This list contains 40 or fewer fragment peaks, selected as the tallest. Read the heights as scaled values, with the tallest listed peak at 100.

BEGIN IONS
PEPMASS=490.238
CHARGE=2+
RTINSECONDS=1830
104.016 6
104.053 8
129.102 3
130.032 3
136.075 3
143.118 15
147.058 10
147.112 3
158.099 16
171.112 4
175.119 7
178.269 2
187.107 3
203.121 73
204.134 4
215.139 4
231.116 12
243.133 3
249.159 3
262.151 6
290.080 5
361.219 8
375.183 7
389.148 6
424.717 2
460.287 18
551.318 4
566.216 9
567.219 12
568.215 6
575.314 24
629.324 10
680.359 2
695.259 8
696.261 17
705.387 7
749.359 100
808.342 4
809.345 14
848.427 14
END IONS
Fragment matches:
y6	749.359
a2	203.121
y5	575.314
y4	460.287
y7	848.427
b2	231.116
imm M	104.053
y3	361.219
y1	175.119
y6^2	375.183
internal VC[Propionamide]D	389.148
y2	262.151
internal C[Propionamide]D	290.080
internal VS	187.107
y7^2	424.717
Candidates, best first:
  MVC[Propionamide]DVVSR, 90%
Modified residues: propionamide on C3 | Chemical formula: C39H70N12O13S2 | Calculated mass: 978.4627 Da | Backbone bonds with an ion: 7 of 7 | Order not shown by the fragments: none

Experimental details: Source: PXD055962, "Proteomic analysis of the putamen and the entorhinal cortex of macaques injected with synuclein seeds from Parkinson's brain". Sample details: organism: Papio (baboon). Proteolysis: trypsin. Measured on Orbitrap Fusion Lumos (HCD).